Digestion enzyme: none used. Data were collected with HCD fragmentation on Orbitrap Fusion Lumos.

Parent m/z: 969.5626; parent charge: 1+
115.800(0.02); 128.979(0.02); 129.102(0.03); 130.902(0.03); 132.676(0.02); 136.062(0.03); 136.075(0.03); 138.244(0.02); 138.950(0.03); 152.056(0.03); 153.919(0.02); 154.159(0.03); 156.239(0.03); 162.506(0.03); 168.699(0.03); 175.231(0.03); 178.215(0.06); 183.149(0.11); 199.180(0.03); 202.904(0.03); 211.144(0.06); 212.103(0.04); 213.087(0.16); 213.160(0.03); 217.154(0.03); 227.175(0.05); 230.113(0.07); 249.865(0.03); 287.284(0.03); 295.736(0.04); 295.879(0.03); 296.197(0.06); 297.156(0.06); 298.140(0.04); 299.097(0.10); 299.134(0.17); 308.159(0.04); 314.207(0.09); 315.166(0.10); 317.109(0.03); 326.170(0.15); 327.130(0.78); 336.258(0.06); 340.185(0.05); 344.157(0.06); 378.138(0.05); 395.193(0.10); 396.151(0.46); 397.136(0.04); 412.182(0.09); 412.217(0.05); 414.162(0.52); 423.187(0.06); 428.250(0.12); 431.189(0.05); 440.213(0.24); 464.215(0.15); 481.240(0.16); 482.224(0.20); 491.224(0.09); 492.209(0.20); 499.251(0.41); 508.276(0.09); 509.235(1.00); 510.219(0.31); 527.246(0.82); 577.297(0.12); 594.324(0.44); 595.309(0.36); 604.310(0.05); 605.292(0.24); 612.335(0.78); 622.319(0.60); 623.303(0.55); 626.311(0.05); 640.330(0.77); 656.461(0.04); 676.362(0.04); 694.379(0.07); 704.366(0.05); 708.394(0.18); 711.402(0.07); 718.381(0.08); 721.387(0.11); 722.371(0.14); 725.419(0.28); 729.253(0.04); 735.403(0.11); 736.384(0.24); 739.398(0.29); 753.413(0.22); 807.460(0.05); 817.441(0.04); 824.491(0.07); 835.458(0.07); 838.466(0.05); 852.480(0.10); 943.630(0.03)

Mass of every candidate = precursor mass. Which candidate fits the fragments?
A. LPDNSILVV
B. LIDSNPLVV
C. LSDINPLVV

Option A. Matched fragment ions of the b and y series: 8 for A, 5 for B and 4 for C.

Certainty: 0.99
Peak assignments:
* 217.154 = y2
* 211.144 = b2
* 326.170 = b3
* 440.213 = b4
* 527.246 = b5
* 640.330 = b6
* 753.413 = b7
* 852.480 = b8
* 838.466 = y8-18
* 423.187 = b4-17
* 509.235 = b5-18
* 510.219 = b5-17
* 622.319 = b6-18
* 623.303 = b6-17
* 735.403 = b7-18
* 736.384 = b7-17
* 835.458 = b8-17
* 183.149 = a2
* 412.217 = a4
* 499.251 = a5
* 612.335 = a6
* 725.419 = a7
* 824.491 = a8
* 296.197 = internal SIL-18
* 297.156 = internal NSI-18
* 299.097 = internal DNS-18
* 314.207 = internal SIL
* 315.166 = internal NSI
* 317.109 = internal DNS
* 327.130 = internal PDN
* 414.162 = internal PDNS
* 428.250 = internal NSIL